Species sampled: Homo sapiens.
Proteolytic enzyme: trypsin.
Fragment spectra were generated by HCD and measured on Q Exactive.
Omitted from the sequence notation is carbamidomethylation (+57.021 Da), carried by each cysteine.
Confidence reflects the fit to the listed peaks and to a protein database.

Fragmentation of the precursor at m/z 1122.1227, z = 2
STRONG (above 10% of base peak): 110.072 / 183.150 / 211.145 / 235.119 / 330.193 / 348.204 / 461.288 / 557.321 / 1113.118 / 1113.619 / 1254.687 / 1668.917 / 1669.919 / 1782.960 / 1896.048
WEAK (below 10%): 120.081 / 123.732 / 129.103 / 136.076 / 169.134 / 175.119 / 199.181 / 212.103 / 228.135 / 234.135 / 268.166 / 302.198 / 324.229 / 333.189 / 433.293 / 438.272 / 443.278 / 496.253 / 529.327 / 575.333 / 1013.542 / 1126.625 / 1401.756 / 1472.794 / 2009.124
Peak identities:
175.119: y1
333.189: y3
496.253: y4
1013.542: y8
1126.625: y9
1254.687: y11
1401.756: y12
1472.794: y13
1668.917: y15
1782.960: y16
1896.048: y17
2009.124: y18
235.119: b2
348.204: b3
461.288: b4
575.333: b5
330.193: b3-H2O
443.278: b4-H2O
557.321: b5-H2O
433.293: a4
1113.118: prec-H2O^2
1113.619: prec-NH3^2
183.150: int(PL-CO)
211.145: int(PL)
212.103: int(NP)
228.135: int(IN)
268.166: int(PVA)
324.229: int(PLI)
438.272: int(PLIN)
110.072: Imm-H
120.081: Imm-F
136.076: Imm-Y
1669.919: y15 isotope
First choice: HPLINPVAFGALLQYLYTGR
ID confidence: 99%
Chemical formula: C107H163N27O26
Calculated monoisotopic mass: 2242.2263 Da
Precursor error: +2.0 ppm
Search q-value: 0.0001
From protein: Ankyrin repeat and BTB/POZ domain-containing protein 1 (ABTB1, Q969K4)
Position in protein: 158-177
Protein's organism: Homo sapiens
Neutral mass: 2242.231 Da